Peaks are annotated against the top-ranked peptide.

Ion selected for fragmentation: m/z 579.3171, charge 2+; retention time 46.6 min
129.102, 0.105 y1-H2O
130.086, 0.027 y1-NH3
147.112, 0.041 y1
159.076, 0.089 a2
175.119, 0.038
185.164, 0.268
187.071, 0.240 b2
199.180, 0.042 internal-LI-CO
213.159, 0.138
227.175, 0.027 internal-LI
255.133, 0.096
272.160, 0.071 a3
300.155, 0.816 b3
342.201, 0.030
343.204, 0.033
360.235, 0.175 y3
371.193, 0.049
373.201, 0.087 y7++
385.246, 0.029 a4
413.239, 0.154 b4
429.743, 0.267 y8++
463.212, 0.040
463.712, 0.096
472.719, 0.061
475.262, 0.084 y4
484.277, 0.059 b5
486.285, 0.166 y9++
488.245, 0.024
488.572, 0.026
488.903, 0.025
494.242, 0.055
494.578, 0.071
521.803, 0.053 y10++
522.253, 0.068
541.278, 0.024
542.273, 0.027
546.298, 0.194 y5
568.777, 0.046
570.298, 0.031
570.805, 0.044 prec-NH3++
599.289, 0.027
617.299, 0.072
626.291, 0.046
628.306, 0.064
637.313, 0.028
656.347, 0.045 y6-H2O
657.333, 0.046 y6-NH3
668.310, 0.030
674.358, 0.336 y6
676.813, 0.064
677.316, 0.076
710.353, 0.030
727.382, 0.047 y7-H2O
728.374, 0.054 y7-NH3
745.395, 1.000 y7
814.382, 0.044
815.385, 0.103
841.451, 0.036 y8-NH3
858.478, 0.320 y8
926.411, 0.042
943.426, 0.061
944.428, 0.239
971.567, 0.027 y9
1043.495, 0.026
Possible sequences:
- DALIAQADGRK [99%]
Modifications: none; Molecular formula: C48H84N16O17; Precursor mass error: -0.3 ppm; Bonds covered: 9 of 10; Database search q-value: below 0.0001; Species: [Clostridium] asparagiforme; Neutral mass: 1156.620 Da
Probable co-eluting peptide: LVEWSHQEK (2+), giving 213.159 -> b2; 342.201 -> b3; 628.306 -> y5; 814.382 -> y6; 943.426 -> y7

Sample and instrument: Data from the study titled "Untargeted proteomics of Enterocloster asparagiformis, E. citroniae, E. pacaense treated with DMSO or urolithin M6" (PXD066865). Study of urolithin metabolism by gut Enterocloster species. Cultures of E. asparagiformis, E. citroniae and E. pacaense were treated with urolithin M6 or DMSO vehicle, and untargeted proteomics was used to find proteins induced by the urolithin, leading to a 10-hydroxy urolithin dehydroxylase operon (uxd). Sample details: material: cell lysate; treatment: vehicle (DMSO); time: 4 h. Proteins were proteolysed with trypsin. The experiment used Orbitrap Fusion as its mass spectrometer.